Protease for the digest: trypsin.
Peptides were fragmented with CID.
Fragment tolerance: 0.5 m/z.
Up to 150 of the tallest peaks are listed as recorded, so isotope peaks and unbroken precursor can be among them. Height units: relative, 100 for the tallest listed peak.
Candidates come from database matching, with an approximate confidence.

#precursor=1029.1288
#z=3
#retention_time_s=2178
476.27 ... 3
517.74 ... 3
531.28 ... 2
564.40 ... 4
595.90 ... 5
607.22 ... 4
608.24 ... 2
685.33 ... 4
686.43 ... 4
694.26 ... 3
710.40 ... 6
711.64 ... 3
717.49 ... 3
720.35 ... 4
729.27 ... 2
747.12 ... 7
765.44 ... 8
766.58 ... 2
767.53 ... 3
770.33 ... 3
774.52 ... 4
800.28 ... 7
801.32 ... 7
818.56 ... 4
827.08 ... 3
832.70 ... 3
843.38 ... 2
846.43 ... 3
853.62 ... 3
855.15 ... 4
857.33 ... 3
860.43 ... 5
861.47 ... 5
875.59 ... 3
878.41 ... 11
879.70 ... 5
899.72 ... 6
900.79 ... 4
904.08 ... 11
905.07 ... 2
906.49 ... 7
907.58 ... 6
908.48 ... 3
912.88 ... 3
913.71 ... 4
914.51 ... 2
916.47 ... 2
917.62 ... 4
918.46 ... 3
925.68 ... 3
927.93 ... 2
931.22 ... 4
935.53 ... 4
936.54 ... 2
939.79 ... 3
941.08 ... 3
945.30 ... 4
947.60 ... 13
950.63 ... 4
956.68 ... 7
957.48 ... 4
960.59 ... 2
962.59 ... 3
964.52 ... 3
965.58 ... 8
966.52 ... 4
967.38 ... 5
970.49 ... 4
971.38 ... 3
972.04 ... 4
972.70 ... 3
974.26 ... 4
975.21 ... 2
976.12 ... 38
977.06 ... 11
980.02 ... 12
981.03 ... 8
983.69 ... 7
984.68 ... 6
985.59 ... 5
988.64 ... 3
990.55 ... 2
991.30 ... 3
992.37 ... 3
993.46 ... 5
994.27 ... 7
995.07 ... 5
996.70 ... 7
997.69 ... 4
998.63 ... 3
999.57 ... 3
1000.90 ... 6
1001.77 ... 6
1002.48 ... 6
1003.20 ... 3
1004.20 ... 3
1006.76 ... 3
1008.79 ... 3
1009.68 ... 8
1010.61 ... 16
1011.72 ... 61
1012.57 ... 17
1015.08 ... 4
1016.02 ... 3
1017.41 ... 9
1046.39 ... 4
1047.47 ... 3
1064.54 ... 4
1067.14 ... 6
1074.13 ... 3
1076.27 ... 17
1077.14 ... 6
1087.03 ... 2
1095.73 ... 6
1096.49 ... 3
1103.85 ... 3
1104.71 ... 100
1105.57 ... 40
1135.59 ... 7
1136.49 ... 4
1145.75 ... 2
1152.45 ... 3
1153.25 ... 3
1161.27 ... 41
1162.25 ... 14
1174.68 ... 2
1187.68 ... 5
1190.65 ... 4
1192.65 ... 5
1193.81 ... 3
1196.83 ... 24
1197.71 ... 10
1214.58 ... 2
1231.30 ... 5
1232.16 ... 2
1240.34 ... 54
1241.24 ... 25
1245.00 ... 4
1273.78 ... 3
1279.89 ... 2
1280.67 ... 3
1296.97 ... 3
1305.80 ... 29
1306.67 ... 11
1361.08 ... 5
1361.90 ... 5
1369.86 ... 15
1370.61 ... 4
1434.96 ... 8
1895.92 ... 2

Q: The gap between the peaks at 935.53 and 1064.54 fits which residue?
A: Spacing 129.01 -> glutamate (E), residue mass 129.04.

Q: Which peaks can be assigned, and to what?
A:
564.40 → y6
720.35 → y8 +GV
906.49 → y10 +GE
1190.65 → y13 +GVK
904.08 → y20++
947.60 → y21++ +S
976.12 → y22++ +G
1011.72 → y23++ +A
1076.27 → y24++ +E
1104.71 → y25++ +G
1161.27 → y26++ +L
1196.83 → y27++ +A
1240.34 → y28++ +S
476.27 → b4
765.44 → b7 +MSA
878.41 → b8 +L
935.53 → b9 +G
1064.54 → b10 +E
1135.59 → b11 +A
1192.65 → b12 +G
1895.92 → b20
1017.41 → b22-H2O++ or y11-NH3
1305.80 → y14 or y29++
1369.86 → y30++ or b29++
766.58 → b7 13C
936.54 → b9 13C
1136.49 → b11 13C
1193.81 → b12 13C

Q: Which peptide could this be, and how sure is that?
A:
- FAEQMSALGEAGSGNSEGGDGVKGEGVSEGSGK 0.99

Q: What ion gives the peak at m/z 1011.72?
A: It is y23++ at m/z 1011.72: the last 23 residues (AGSGNSEGGDGVKGEGVSEGSGK), charge 2+.

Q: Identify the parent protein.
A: Sulfotransferase (CHLRE_03g181000v5, A0A2K3DXR0), residues 306 to 338.

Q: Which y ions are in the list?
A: y6, y8, y10, y13, y20, y21, y22, y23, y24, y25, y26, y27 and y28.